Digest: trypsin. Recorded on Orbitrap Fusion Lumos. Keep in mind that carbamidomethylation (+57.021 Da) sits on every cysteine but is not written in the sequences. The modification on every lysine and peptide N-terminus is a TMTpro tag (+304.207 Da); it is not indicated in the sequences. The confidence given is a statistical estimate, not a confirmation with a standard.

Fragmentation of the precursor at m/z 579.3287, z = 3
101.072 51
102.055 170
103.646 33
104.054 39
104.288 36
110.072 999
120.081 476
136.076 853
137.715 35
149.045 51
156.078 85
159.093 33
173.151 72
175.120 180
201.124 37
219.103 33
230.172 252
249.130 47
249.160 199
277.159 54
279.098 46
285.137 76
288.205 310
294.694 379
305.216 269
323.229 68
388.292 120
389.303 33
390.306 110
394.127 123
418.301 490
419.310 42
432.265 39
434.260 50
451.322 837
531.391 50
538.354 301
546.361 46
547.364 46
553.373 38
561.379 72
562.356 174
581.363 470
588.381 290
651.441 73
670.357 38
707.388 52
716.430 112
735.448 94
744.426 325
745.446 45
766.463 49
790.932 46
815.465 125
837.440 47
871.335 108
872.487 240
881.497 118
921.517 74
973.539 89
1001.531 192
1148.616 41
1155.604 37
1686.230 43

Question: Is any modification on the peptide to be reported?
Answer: No modifications to list.

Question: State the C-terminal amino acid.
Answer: Lysine (K).

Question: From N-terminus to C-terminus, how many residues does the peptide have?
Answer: 9 amino acid residues.

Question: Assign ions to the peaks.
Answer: imm. E (102.055), imm. H (110.072), imm. F (120.081), imm. Y (136.076), int. FH (285.137), y2++ (294.694), tag ion (305.216), a1 (390.306), b1 (418.301), y1 (451.322), a2 (553.373), b2 (581.363), y2 (588.381), a3 (716.430), y3 (735.448), b3 (744.426), b4 (815.465), b5 (872.487), y5 (921.517), a6 (973.539), b6 (1001.531)

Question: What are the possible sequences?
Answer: {"LYYAGEFHK": "99%"}